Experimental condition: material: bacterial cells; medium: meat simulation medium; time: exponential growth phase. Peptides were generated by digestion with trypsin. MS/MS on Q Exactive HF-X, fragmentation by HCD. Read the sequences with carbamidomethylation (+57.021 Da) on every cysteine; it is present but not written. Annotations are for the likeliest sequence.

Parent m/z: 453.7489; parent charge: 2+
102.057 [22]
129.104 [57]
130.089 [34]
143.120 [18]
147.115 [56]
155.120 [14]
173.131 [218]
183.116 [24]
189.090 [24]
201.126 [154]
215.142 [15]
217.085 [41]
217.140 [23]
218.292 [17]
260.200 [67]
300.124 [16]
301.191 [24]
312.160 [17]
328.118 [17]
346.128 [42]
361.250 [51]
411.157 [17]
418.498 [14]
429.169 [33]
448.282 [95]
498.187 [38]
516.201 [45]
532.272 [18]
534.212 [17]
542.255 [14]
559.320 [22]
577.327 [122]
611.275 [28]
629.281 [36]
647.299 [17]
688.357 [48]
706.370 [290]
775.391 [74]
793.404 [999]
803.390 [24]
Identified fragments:
mz,ion
102.06,imm. E
129.10,y1-H2O
130.09,y1-NH3
147.12,y1
173.13,a2
183.12,b2-H2O
189.09,int(ST)
201.13,b2
215.14,int(TL)
217.09,int(SE)
260.20,y2
312.16,b3-H2O
328.12,int(SEE-H2O)
346.13,int(SEE)
361.25,y3
448.28,y4
559.32,y5-H2O
577.33,y5
629.28,b6-H2O
647.30,b6
688.36,y6-H2O
706.37,y6
775.39,y7-H2O
793.40,y7
Call: ISEESTLK
Confidence: very strong
Molecular formula: C38H67N9O16; Mass error: +14.0 ppm; Explained intensity: 88%; Backbone bonds with an ion: 7 of 7; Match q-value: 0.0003; Source protein: D-alanine--D-alanine ligase (ddl, A0AAW9K9A8); Taxon: Carnobacterium maltaromaticum; Measured neutral mass: 905.483 Da; Order not fixed by the main ion series: none